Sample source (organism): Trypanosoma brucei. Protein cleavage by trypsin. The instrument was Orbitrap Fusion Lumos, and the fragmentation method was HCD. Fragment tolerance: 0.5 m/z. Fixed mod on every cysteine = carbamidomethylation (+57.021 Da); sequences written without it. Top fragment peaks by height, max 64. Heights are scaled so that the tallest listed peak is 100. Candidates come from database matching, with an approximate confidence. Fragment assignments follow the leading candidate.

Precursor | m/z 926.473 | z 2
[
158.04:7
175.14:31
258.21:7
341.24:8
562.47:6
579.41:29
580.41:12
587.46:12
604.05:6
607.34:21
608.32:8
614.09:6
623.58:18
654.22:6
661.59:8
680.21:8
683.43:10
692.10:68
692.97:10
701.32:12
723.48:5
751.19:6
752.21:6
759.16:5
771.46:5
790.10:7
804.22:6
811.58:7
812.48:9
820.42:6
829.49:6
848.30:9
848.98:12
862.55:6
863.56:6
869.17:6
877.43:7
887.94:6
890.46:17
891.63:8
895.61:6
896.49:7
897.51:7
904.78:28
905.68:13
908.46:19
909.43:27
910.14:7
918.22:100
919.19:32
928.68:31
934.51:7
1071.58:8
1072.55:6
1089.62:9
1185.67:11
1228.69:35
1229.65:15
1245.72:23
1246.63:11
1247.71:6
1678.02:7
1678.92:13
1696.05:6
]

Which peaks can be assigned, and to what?
175.14 is y1+, 587.46 is y4+, 1245.72 is y10+, 623.58 is y10++, 692.10 is y11++, 820.42 is y13++, 341.24 is b3+, 607.34 is b5+, 934.51 is b8+, 1678.02 is b14+, 158.04 is y1-NH3+, 1228.69 is y10-NH3+, 811.58 is y13-H2O++, 579.41 is a5+, 608.32 is b5+ 13C, 1229.65 is y10-NH3+ 13C, 1246.63 is y10+ 13C

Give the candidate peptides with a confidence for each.
1. VLQEHPTETTEQQRR	almost certain

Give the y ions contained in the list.
y1, y4, y10, y11 and y13.

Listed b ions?
b3, b5, b8 and b14.

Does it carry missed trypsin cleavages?
The missed-cleavage count is 1, with no cut after R14.